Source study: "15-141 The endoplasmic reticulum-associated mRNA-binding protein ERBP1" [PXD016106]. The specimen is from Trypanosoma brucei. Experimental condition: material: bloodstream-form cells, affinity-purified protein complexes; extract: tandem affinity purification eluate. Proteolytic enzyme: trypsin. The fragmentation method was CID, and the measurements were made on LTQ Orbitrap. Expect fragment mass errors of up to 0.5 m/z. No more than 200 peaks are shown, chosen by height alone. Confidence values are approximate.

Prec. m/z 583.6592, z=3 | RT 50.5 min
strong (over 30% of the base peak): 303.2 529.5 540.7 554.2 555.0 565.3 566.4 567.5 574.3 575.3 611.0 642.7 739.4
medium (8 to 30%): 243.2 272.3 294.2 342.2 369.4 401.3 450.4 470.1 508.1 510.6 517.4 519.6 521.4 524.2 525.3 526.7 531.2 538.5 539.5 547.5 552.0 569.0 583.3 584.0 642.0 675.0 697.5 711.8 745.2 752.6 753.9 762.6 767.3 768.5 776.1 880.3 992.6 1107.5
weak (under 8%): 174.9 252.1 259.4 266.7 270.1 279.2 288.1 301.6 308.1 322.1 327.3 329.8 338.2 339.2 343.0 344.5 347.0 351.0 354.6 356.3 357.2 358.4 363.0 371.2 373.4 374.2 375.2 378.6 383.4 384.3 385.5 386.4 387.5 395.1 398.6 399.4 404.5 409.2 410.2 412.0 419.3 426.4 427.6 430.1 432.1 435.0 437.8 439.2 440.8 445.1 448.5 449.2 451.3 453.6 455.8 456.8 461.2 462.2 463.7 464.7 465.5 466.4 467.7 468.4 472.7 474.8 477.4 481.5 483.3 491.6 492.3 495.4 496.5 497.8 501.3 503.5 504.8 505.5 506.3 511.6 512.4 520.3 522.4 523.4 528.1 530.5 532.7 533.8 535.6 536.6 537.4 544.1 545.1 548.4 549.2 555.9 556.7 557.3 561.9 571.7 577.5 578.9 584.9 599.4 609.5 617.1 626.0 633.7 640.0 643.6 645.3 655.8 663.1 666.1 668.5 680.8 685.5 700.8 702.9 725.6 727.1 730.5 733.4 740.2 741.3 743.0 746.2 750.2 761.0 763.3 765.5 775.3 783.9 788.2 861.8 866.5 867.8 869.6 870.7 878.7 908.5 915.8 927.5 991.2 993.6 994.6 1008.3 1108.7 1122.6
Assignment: NQIPQSVLQVLQEPR (prob. 0.99)
PTMs: none; Molecular formula: C76H129N23O24; Calculated mass: 1747.9581 Da; Bond coverage: 9 of 14; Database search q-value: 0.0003; Order taken from the database: N1-Q2, P4-S6, Q9-V10, P14-R15
Matched peaks:
  554.2 b10 2+
  611.0 b11 2+
  529.5 y4
  642.7 y5
  739.4 b13 2+
  272.3 y2
  767.3 b7
  401.3 y3
  675.0 b12 2+
  753.9 y13 2+
  697.5 y12 2+
  243.2 b2
  745.2 y13-H2O 2+
  356.3 b3
  869.6 y7
  530.5 y4 13C
  870.7 y7 13C
  643.6 y5 13C
  668.5 b6